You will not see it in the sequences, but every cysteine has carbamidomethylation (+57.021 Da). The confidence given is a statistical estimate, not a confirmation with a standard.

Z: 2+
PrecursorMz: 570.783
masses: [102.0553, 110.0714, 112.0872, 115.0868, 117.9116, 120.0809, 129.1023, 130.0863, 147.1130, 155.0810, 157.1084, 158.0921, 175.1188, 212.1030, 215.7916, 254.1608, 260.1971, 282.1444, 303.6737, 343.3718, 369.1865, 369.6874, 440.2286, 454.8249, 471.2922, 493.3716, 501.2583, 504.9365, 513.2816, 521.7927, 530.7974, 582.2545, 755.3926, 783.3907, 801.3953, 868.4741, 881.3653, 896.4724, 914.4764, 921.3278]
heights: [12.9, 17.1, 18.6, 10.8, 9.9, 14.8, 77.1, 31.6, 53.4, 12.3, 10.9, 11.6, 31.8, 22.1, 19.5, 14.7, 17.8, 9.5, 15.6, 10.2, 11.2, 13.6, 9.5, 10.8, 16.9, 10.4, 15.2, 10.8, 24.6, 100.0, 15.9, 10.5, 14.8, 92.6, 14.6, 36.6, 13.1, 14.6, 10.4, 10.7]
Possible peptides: no confident match
Observed mass: 1139.551 Da

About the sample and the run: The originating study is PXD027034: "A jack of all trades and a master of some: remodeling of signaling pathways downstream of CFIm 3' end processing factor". Taxon: Homo sapiens. Sample details: material: cultured cells (cell line). The data come from Q Exactive HF.